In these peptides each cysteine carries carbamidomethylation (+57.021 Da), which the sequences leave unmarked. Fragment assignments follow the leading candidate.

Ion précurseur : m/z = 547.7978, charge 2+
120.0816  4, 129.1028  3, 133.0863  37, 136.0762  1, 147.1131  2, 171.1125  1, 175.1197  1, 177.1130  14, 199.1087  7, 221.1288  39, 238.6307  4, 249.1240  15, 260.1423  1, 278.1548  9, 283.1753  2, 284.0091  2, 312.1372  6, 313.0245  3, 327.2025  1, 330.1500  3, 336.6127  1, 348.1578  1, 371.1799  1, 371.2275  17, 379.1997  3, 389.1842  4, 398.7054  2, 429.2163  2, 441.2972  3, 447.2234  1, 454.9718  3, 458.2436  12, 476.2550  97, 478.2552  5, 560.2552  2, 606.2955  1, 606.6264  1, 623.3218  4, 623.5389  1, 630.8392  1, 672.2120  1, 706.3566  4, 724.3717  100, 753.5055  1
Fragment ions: {"147.1131": "y1 +K", "278.1548": "y2 +M", "379.1997": "y3 +T", "476.2550": "y4 +P", "238.6307": "y4++", "623.3218": "y5 +F", "724.3717": "y6 +T", "371.2275": "b3 +(ac)-SLK", "129.1028": "y1-H2O", "260.1423": "y2-H2O", "458.2436": "y4-H2O", "606.2955": "y5-NH3", "706.3566": "y6-H2O", "171.1125": "internal PT-CO", "199.1087": "internal PT", "221.1288": "internal TF-CO", "249.1240": "internal TF", "312.1372": "internal PTM-H2O", "330.1500": "internal PTM", "447.2234": "internal TFPT", "120.0816": "Imm-F"}
Candidate: (ac)-SLKTFPTMK (almost certain)
Modifications: acetylation on the N-terminus; Molecular formula: C50H83N11O14S; Monoisotopic mass: 1093.5842 Da; Explained intensity: 79%; Backbone bonds with an ion: 6 of 8; Species: Homo sapiens

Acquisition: The sample material stems from Homo sapiens. Fragmentation mode: HCD.